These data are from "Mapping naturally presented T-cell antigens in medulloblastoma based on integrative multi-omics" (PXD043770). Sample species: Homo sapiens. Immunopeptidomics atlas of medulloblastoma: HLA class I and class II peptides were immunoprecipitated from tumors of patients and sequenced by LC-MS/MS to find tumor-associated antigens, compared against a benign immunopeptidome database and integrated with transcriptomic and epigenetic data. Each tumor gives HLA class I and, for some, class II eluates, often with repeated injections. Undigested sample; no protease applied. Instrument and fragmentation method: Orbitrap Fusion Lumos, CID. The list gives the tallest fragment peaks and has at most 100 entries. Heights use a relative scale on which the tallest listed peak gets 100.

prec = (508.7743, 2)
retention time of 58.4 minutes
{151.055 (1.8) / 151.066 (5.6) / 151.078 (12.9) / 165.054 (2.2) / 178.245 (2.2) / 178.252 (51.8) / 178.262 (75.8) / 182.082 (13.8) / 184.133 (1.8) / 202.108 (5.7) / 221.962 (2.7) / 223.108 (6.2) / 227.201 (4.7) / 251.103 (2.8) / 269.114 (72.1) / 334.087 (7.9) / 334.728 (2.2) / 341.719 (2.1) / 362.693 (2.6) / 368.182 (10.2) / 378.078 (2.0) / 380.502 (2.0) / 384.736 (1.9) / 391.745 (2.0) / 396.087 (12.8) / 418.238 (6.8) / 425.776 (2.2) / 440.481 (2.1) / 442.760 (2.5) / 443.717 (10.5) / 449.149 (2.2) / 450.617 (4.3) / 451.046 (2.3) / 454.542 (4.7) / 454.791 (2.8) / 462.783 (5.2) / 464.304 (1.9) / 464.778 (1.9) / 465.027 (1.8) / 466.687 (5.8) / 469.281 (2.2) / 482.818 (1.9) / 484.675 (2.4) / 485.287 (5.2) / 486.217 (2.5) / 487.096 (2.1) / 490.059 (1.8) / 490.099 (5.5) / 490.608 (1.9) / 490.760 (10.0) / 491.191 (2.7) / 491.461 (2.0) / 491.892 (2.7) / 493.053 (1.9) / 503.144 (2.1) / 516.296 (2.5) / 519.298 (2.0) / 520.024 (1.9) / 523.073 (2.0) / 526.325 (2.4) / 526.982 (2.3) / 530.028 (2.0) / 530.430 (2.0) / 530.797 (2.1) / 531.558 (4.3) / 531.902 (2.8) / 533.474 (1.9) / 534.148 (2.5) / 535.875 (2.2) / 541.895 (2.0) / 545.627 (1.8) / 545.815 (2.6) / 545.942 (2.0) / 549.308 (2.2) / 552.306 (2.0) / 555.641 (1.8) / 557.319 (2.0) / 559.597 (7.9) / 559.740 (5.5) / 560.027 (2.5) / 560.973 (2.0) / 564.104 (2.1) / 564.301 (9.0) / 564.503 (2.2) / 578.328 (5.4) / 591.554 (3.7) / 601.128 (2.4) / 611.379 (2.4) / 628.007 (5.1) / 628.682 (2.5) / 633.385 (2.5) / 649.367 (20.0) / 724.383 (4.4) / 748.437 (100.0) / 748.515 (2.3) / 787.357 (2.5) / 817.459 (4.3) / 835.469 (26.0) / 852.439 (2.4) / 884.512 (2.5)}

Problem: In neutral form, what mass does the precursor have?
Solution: The expression (m/z − 1.00728) × 2 evaluates to 1015.534 Da.

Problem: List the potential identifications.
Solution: DHVILAVSY (0.99)

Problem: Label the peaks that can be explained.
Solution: 182.082: y1, 251.103: y2-H2O, 269.114: y2, 368.182: y3, 418.238: b8 2+, 552.306: y5, 578.328: b5, 649.367: b6, 748.437: b7, 817.459: b8-H2O, 835.469: b8

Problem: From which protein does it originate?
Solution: Mannose-1-phosphate guanylyltransferase catalytic subunit beta (GMPPB, Q9Y5P6), residues 47 to 55.

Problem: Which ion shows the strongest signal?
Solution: Peak at m/z 748.437, assigned b7: the first 7 residues (DHVILAV), charge 1+.